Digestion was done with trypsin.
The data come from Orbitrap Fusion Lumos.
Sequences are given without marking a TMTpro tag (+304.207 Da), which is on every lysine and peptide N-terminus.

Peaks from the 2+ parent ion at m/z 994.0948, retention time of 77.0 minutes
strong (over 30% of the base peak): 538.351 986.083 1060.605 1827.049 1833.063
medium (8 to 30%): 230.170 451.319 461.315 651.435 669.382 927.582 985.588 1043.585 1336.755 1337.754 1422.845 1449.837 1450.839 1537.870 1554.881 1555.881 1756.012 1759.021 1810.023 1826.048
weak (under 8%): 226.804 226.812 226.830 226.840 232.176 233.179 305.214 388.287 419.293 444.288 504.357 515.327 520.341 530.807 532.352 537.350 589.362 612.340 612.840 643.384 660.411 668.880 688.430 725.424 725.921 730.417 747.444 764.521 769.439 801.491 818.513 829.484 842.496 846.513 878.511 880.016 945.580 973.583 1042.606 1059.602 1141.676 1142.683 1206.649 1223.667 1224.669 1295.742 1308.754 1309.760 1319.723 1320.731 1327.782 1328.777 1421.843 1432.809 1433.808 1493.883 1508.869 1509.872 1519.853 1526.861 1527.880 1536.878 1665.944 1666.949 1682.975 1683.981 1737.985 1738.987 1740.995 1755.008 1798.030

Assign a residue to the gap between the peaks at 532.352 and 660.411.
Difference 128.059, in line with glutamine (Q) (residue mass 128.059).

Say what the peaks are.
ion	m/z
y1	451.319
y2	538.351
y3	651.435
y4	764.521
y5	927.582
y6	1042.606
y7	1141.676
y9	1327.782
y11	1526.861
b1	461.315
b2	532.352
b3	660.411
b4	747.444
b5	846.513
b6	945.580
b7	1060.605
b7 2+	530.807
b8	1223.667
b8 2+	612.340
b9	1336.755
b9 2+	668.880
b10	1449.837
b10 2+	725.424
b11	1536.878
y2-H2O	520.341
y9-H2O	1309.760
y11-H2O	1508.869
b2-NH3	515.327
b3-NH3	643.384
b4-NH3	730.417
b5-NH3	829.484
b7-NH3	1043.585
b8-NH3	1206.649
b9-NH3	1319.723
b10-NH3	1432.809
b11-NH3	1519.853
a2	504.357
a5	818.513
a9	1308.754
a10	1421.843
precursor-NH3 2+	985.588
cleaved tag	305.214
b8 2+ M+1	612.840
b9 2+ M+1	669.382
precursor-NH3 2+ M+1	986.083
b8 M+1	1224.669
b9-NH3 M+1	1320.731
b9 M+1	1337.754
a10 M+1	1422.845
y11-H2O M+1	1509.872

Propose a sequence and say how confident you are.
  RAQSVVDYLISK | almost certain, 99%